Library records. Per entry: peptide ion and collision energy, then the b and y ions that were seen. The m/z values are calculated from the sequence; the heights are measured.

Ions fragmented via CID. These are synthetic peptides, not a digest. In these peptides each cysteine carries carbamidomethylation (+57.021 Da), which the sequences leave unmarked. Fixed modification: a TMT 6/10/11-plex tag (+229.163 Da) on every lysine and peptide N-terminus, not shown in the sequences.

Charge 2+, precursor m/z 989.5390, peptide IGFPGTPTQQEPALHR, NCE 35
<peaks>
m/z=312.178 int=20 id=y2
m/z=343.254 int=90 id=b1
m/z=400.276 int=230 id=b2
m/z=425.262 int=20 id=y3
m/z=547.344 int=549 id=b3
m/z=588.810 int=30 id=y10++
m/z=593.352 int=430 id=y5
m/z=644.397 int=20 id=b4
m/z=701.418 int=80 id=b5
m/z=716.371 int=90 id=y13++
m/z=722.394 int=50 id=y6
m/z=789.905 int=20 id=y14++
m/z=802.466 int=240 id=b6
m/z=818.416 int=40 id=y15++
m/z=850.453 int=50 id=y7
m/z=902.483 int=40 id=b15++
m/z=1000.567 int=20 id=b8
m/z=1079.559 int=20 id=y9
m/z=1128.625 int=50 id=b9
m/z=1176.612 int=490 id=y10
m/z=1256.684 int=60 id=b10
m/z=1277.660 int=50 id=y11
m/z=1334.681 int=80 id=y12
m/z=1385.726 int=370 id=b11
m/z=1431.734 int=999 id=y13
m/z=1553.816 int=20 id=b13
m/z=1578.802 int=40 id=y14
m/z=1635.824 int=220 id=y15
m/z=1666.900 int=70 id=b14
m/z=1803.959 int=110 id=b15
</peaks>

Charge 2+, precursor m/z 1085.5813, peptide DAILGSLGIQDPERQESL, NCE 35
<peaks>
m/z=345.197 int=70 id=b1
m/z=416.234 int=80 id=b2
m/z=529.318 int=120 id=b3
m/z=632.336 int=70 id=y5
m/z=642.402 int=110 id=b4
m/z=699.424 int=60 id=b5
m/z=786.456 int=80 id=b6
m/z=847.967 int=20 id=b14++
m/z=858.432 int=999 id=y7
m/z=899.540 int=70 id=b7
m/z=911.997 int=20 id=b15++
m/z=956.561 int=110 id=b8
m/z=973.458 int=30 id=y8
m/z=976.518 int=180 id=b16++
m/z=1020.034 int=100 id=b17++
m/z=1069.646 int=50 id=b9
m/z=1101.517 int=20 id=y9
m/z=1197.704 int=60 id=b10
m/z=1214.601 int=20 id=y10
m/z=1271.623 int=90 id=y11
m/z=1312.731 int=729 id=b11
m/z=1384.707 int=30 id=y12
m/z=1471.739 int=30 id=y13
m/z=1528.760 int=100 id=y14
m/z=1538.826 int=30 id=b13
m/z=1641.844 int=70 id=y15
m/z=1754.928 int=20 id=y16
m/z=1825.965 int=60 id=y17
</peaks>

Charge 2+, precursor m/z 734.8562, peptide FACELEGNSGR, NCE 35
<peaks>
m/z=232.140 int=30 id=y2
m/z=319.172 int=40 id=y3
m/z=377.239 int=360 id=b1
m/z=433.215 int=40 id=y4
m/z=448.276 int=270 id=b2
m/z=490.237 int=969 id=y5
m/z=608.306 int=230 id=b3
m/z=619.279 int=220 id=y6
m/z=737.349 int=110 id=b4
m/z=850.433 int=380 id=b5
m/z=861.406 int=160 id=y8
m/z=979.476 int=999 id=b6
m/z=1021.437 int=270 id=y9
m/z=1036.497 int=90 id=b7
m/z=1092.474 int=639 id=y10
m/z=1150.540 int=160 id=b8
m/z=1237.572 int=70 id=b9
m/z=1294.594 int=110 id=b10
</peaks>

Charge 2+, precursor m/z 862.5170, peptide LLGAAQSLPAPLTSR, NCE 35
<peaks>
m/z=343.254 int=300 id=b1
m/z=363.199 int=30 id=y3
m/z=456.338 int=320 id=b2
m/z=476.283 int=10 id=y4
m/z=513.360 int=280 id=b3
m/z=573.336 int=260 id=y5
m/z=584.397 int=370 id=b4
m/z=644.373 int=50 id=y6
m/z=655.434 int=310 id=b5
m/z=691.394 int=10 id=y14++
m/z=741.425 int=999 id=y7
m/z=783.493 int=360 id=b6
m/z=854.509 int=170 id=y8
m/z=870.525 int=250 id=b7
m/z=941.541 int=370 id=y9
m/z=983.609 int=569 id=b8
m/z=1069.600 int=300 id=y10
m/z=1080.661 int=30 id=b9
m/z=1140.637 int=390 id=y11
m/z=1151.699 int=270 id=b10
m/z=1211.674 int=160 id=y12
m/z=1268.696 int=639 id=y13
m/z=1361.835 int=50 id=b12
m/z=1381.780 int=509 id=y14
m/z=1462.883 int=20 id=b13
m/z=1549.915 int=40 id=b14
</peaks>

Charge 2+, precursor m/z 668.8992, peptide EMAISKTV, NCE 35
<peaks>
m/z=332.216 int=36 id=y4++
m/z=359.213 int=421 id=b1
m/z=489.796 int=24 id=y7++
m/z=490.253 int=349 id=b2
m/z=559.836 int=999 id=b6++
m/z=561.290 int=759 id=b3
m/z=576.392 int=205 id=y3
m/z=610.360 int=855 id=b7++
m/z=663.424 int=301 id=y4
m/z=674.374 int=265 id=b4
m/z=761.406 int=217 id=b5
m/z=776.508 int=361 id=y5
m/z=847.545 int=361 id=y6
m/z=978.586 int=409 id=y7
</peaks>

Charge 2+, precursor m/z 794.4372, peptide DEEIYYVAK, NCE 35
<peaks>
m/z=345.197 int=340 id=b1
m/z=376.276 int=619 id=y1
m/z=447.313 int=500 id=y2
m/z=474.240 int=340 id=b2
m/z=546.381 int=390 id=y3
m/z=603.282 int=779 id=b3
m/z=622.342 int=140 id=y8++
m/z=709.445 int=659 id=y4
m/z=716.366 int=999 id=b4
m/z=872.508 int=839 id=y5
m/z=879.430 int=659 id=b5
m/z=985.592 int=440 id=y6
m/z=1042.493 int=559 id=b6
m/z=1114.635 int=300 id=y7
m/z=1141.562 int=400 id=b7
m/z=1212.599 int=300 id=b8
m/z=1243.677 int=200 id=y8
</peaks>

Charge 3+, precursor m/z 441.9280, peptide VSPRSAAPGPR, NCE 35
<peaks>
m/z=175.119 int=90 id=y1
m/z=213.627 int=70 id=y4++
m/z=249.145 int=50 id=y5++
m/z=272.172 int=90 id=y2
m/z=284.664 int=20 id=y6++
m/z=328.180 int=40 id=y7++
m/z=329.239 int=110 id=b1
m/z=335.216 int=480 id=b4++
m/z=378.732 int=150 id=b5++
m/z=406.230 int=130 id=y8++
m/z=414.250 int=360 id=b6++
m/z=416.271 int=330 id=b2
m/z=426.246 int=999 id=y4
m/z=449.769 int=180 id=b7++
m/z=454.757 int=50 id=y9++
m/z=497.283 int=120 id=y5
m/z=498.295 int=220 id=b8++
m/z=513.323 int=150 id=b3
m/z=526.806 int=919 id=b9++
m/z=568.320 int=130 id=y6
m/z=575.333 int=300 id=b10++
m/z=655.352 int=220 id=y7
m/z=756.457 int=10 id=b5
m/z=811.453 int=30 id=y8
m/z=898.531 int=10 id=b7
m/z=1052.605 int=10 id=b9
</peaks>

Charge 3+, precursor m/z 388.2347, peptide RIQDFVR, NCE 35
<peaks>
m/z=175.119 int=210 id=y1
m/z=193.639 int=40 id=b1++
m/z=211.132 int=10 id=y3++
m/z=274.187 int=110 id=y2
m/z=314.211 int=70 id=b3++
m/z=332.674 int=10 id=y5++
m/z=371.724 int=999 id=b4++
m/z=421.256 int=380 id=y3
m/z=445.258 int=370 id=b5++
m/z=494.793 int=470 id=b6++
m/z=499.355 int=70 id=b2
m/z=536.283 int=180 id=y4
m/z=664.341 int=30 id=y5
m/z=777.425 int=20 id=y6
m/z=889.509 int=30 id=b5
</peaks>

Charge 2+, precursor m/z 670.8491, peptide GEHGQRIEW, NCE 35
<peaks>
m/z=287.192 int=40 id=b1
m/z=369.690 int=50 id=b5++
m/z=416.234 int=240 id=b2
m/z=447.224 int=230 id=y3
m/z=463.236 int=10 id=y7++
m/z=504.283 int=150 id=b7++
m/z=553.293 int=120 id=b3
m/z=568.804 int=999 id=b8++
m/z=603.325 int=30 id=y4
m/z=610.315 int=60 id=b4
m/z=731.383 int=20 id=y5
m/z=738.373 int=60 id=b5
m/z=788.405 int=110 id=y6
m/z=925.464 int=280 id=y7
m/z=1054.506 int=30 id=y8
</peaks>

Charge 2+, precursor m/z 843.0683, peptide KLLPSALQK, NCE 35
<peaks>
m/z=376.276 int=200 id=y1
m/z=504.334 int=120 id=y2
m/z=534.863 int=30 id=b6++
m/z=587.428 int=440 id=b1
m/z=591.405 int=30 id=b7++
m/z=617.418 int=130 id=y3
m/z=655.434 int=70 id=b8++
m/z=688.456 int=70 id=y4
m/z=700.512 int=460 id=b2
m/z=775.488 int=50 id=y5
m/z=813.596 int=819 id=b3
m/z=872.540 int=999 id=y6
m/z=985.624 int=270 id=y7
m/z=997.681 int=40 id=b5
m/z=1068.718 int=120 id=b6
m/z=1098.708 int=380 id=y8
m/z=1181.802 int=150 id=b7
m/z=1309.861 int=190 id=b8
</peaks>

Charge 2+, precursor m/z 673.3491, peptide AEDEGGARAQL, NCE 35
<peaks>
m/z=301.207 int=60 id=b1
m/z=430.250 int=130 id=b2
m/z=487.299 int=20 id=y4
m/z=508.254 int=220 id=b8++
m/z=543.773 int=60 id=b9++
m/z=545.277 int=999 id=b3
m/z=558.336 int=20 id=y5
m/z=607.802 int=290 id=b10++
m/z=615.357 int=20 id=y6
m/z=731.341 int=50 id=b5
m/z=788.362 int=100 id=b6
m/z=801.421 int=859 id=y8
m/z=859.399 int=100 id=b7
m/z=916.448 int=150 id=y9
m/z=1045.491 int=100 id=y10
</peaks>